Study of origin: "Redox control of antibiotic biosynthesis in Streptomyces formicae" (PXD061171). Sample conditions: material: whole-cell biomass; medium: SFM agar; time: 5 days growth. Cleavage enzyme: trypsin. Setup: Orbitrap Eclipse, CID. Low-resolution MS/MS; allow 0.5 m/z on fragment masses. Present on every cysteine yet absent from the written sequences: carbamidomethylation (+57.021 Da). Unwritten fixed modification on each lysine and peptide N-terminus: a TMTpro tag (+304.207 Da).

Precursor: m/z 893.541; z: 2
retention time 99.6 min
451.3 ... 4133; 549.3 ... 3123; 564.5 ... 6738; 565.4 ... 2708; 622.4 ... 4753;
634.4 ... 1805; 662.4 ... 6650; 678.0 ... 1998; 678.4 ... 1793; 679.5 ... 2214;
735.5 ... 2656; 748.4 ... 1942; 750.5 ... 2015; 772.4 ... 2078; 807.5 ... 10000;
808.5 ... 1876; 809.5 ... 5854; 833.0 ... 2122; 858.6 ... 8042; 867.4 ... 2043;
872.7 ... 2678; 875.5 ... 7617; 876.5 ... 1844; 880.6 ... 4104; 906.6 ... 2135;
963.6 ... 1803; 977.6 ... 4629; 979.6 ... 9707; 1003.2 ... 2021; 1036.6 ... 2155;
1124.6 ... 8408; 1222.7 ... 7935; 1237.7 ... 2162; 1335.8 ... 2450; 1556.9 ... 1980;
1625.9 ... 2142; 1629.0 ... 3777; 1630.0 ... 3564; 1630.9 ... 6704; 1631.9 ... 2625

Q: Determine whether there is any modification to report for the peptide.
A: No.

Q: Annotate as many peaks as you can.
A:
- y1, 451.3
- b2, 549.3
- y2, 564.5
- y2 isotope, 565.4
- a3, 634.4
- b3, 662.4
- y3, 679.5
- y4, 750.5
- y5, 807.5
- y5 isotope, 808.5
- b4, 809.5
- b5, 880.6
- y6, 906.6
- y7, 977.6
- b6, 979.6
- b7, 1036.6
- y8, 1124.6
- b9, 1222.7
- y9, 1237.7
- b10, 1335.8

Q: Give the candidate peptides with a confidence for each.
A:
1. PFIFAVGADLK: 99%

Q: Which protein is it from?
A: Enoyl-CoA hydratase / 3-hydroxyacyl-CoA dehydrogenase / 3-hydroxybutyryl-CoA epimerase (KY5_6197c, A0A291QIE8), residues 88 to 98; the same sequence is also encoded elsewhere (other genes: 1).

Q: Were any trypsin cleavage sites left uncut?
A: No, none.

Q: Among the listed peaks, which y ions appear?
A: y1, y2, y3, y4, y5, y6, y7, y8 and y9.

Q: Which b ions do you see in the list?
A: b2, b3, b4, b5, b6, b7, b9 and b10.